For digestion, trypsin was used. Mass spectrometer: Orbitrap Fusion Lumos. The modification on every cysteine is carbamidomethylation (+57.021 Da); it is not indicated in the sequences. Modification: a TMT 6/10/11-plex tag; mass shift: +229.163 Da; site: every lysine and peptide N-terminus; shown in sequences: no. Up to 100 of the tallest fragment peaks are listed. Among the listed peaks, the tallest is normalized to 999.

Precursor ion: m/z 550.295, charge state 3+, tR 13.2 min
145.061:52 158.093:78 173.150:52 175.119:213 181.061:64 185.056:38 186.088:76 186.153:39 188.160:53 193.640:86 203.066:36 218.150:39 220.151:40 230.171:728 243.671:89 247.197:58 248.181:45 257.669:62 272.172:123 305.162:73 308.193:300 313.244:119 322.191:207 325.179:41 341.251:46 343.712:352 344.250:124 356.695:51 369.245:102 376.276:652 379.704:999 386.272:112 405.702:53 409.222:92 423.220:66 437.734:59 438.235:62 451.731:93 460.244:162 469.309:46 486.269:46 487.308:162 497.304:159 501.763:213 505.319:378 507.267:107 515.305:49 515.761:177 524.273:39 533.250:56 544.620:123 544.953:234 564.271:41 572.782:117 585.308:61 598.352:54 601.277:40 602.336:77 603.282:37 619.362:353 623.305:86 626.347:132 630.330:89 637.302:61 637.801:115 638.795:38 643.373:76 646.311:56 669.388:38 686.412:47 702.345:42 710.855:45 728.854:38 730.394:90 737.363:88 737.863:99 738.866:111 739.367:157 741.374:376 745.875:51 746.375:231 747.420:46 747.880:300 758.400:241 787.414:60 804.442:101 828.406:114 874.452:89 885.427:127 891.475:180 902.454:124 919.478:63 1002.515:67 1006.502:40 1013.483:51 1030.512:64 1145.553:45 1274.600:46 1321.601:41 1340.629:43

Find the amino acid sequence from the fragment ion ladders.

The neutral mass calculated from the precursor m/z 550.295 and charge 3+ is 1647.863 Da.

y ions in order from the C-terminus, measured from water plus a proton (19.018):
y1 376.276: +357.258 = K(+229.16)
y2 505.319: +129.043 = E
y3 619.362: +114.043 = N
y4 747.420: +128.058 = Q
y5 804.442: +57.022 = G
y6 891.475: +87.033 = S
y7 1006.502: +115.027 = D
Step from the final y ion to the whole peptide (MH+): 642.37 = an unread stretch

We read the b series from the N-terminus, starting from a proton (1.007):
b1 386.272: +385.265 = R with the terminal +229.16
b3 643.373: +257.101 = a gap, perhaps A + W, or C(+57.02) + P, or E + Q
b4 758.400: +115.027 = D
b6 902.454: +144.054 = a gap, perhaps G + S
b7 1030.512: +128.058 = Q
Remainder from the last b ion to MH+ minus water: 600.35 = an unread stretch

These steps get as far as R(257.101 Da)DSGQNEK, leaving the gaps open.

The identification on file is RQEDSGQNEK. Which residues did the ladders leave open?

Gap 257.101 -> QE (257.101)
The peptide's calculated mass is 1647.858 Da.

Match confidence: 99%
Labelled peaks:
internal SG: 145.06
internal GQ-CO: 158.09
internal DS-H2O: 185.06
internal GQ: 186.09
b1++: 193.64
internal DS: 203.07
intact tag: 230.17
b2++: 257.67
b3++: 322.19
y1: 376.28
b4++: 379.70
b1: 386.27
b5++: 423.22
b6++: 451.73
y2-H2O: 487.31
b2-NH3: 497.30
y2: 505.32
b7++: 515.76
precursor-NH3+++: 544.62
precursor-NH3+++ isotope: 544.95
b8-NH3++: 564.27
b8++: 572.78
y3-NH3: 602.34
y3: 619.36
y9-H2O++: 623.31
b3-NH3: 626.35
b9++: 637.30
b3: 643.37
y4-NH3: 730.39
b4-NH3: 741.37
y4: 747.42
b4: 758.40
y5-NH3: 787.41
y5: 804.44
b5-NH3: 828.41
y6-NH3: 874.45
b6-NH3: 885.43
y6: 891.48
b6: 902.45
a7: 1002.52
y7: 1006.50
b7-NH3: 1013.48
b7: 1030.51